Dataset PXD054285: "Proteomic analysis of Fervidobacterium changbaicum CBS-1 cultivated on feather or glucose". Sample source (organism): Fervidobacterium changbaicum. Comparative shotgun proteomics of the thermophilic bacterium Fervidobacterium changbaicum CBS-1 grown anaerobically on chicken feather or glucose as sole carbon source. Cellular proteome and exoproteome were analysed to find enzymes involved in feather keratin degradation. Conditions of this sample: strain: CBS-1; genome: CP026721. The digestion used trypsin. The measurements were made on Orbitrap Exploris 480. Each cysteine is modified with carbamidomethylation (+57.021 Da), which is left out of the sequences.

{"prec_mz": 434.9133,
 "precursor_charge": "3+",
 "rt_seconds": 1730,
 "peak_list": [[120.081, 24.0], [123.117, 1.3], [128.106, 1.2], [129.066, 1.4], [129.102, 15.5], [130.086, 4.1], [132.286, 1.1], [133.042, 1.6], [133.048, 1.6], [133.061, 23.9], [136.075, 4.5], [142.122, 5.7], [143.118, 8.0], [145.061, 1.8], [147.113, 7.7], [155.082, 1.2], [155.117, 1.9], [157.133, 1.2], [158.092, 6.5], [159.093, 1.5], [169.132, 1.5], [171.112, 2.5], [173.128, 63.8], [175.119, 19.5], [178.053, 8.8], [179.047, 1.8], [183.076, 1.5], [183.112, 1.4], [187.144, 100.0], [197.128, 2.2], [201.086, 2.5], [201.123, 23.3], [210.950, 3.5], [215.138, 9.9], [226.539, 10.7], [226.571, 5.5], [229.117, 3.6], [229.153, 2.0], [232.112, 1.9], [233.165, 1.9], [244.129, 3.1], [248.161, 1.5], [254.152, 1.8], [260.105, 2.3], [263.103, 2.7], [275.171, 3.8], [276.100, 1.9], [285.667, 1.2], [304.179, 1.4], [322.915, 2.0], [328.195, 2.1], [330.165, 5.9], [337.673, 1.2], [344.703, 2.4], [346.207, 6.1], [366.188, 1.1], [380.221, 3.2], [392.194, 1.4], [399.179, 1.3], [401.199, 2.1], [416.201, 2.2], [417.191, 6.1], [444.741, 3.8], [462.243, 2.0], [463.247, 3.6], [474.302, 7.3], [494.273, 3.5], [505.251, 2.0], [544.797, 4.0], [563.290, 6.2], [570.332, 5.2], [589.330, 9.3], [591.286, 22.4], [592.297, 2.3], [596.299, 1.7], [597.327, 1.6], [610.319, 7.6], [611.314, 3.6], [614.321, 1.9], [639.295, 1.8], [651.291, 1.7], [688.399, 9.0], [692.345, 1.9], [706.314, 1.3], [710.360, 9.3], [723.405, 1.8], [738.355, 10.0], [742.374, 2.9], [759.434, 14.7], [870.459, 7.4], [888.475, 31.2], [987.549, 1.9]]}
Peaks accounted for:
147.113  y1
275.171  y3
346.207  y4
474.302  y5
589.330  y6
688.399  y7
344.703  y7^2
759.434  y8
380.221  y8^2
888.475  y9
444.741  y9^2
987.549  y10
494.273  y10^2
544.797  y11^2
215.138  b2
129.102  y1-H2O
130.086  y1-NH3
201.123  y2-NH3
328.195  y4-H2O
870.459  y9-H2O
197.128  b2-H2O
597.327  b6-H2O
187.144  a2
129.066  int(AG)
143.118  int(AV-CO)
171.112  int(AV)
183.076  int(EA-H2O)
201.086  int(EA)
229.117  int(VE)
244.129  int(DK)
330.165  int(TVE)
401.199  int(TVEA)
Peptide call: TITVEAVDKAGAK 99%
Mods: none; Formula: C56H99N15O20; Cleavages seen: 10 of 12; From protein: Ig-like domain (Group 3) (CBS1_04245, A0ABX5QRR5); Protein positions: 93-105; Species: Fervidobacterium changbaicum; Order taken from the database: T1-I2, G11-A12